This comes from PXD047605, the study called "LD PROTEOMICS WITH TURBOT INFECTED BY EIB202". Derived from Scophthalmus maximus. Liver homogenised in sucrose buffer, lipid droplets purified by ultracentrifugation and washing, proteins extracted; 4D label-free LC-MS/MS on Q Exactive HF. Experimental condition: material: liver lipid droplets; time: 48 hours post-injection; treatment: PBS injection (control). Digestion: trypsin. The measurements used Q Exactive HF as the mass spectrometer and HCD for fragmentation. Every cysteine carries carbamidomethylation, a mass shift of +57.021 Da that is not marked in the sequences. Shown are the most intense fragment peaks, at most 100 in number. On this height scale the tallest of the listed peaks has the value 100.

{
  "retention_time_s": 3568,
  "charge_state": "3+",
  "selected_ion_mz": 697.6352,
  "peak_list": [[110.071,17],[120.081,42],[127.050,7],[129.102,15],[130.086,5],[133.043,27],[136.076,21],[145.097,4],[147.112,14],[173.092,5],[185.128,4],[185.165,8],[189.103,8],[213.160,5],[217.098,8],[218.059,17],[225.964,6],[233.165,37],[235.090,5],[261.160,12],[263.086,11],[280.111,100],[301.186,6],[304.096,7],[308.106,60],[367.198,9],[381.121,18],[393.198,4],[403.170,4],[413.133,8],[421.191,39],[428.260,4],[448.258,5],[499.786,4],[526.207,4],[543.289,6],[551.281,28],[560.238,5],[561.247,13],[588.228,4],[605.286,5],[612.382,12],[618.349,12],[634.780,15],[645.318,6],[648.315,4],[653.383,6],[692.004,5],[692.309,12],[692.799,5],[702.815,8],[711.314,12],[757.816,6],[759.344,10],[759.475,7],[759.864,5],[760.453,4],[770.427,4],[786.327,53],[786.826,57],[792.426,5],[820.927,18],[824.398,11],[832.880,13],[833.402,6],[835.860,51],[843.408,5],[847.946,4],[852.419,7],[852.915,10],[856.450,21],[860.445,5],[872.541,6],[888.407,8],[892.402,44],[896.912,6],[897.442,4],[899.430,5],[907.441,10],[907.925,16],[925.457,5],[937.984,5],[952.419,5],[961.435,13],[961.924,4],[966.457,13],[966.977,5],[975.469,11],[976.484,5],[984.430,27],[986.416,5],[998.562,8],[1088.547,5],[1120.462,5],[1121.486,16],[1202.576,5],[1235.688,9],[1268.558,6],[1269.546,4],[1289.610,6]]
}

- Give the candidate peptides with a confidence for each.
  CFLVGMDFHCLCPSGYK
How sure: 0.99

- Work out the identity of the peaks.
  {"147.112": "y1", "367.198": "y3", "551.281": "y5", "711.314": "y6", "824.398": "y7", "984.430": "y8", "1121.486": "y9", "561.247": "y9(2+)", "1268.558": "y10", "634.780": "y10(2+)", "757.816": "y12(2+)", "786.327": "y13(2+)", "835.860": "y14(2+)", "892.402": "y15(2+)", "308.106": "b2", "421.191": "b3", "129.102": "y1-H2O", "130.086": "y1-NH3", "133.043": "a1", "280.111": "a2", "393.198": "a3", "185.165": "int LV-CO", "213.160": "int LV", "233.165": "int FL-CO", "261.160": "int FL", "304.096": "int GMD", "110.071": "imm H", "120.081": "imm F", "136.076": "imm Y", "786.826": "y13(2+) M+1"}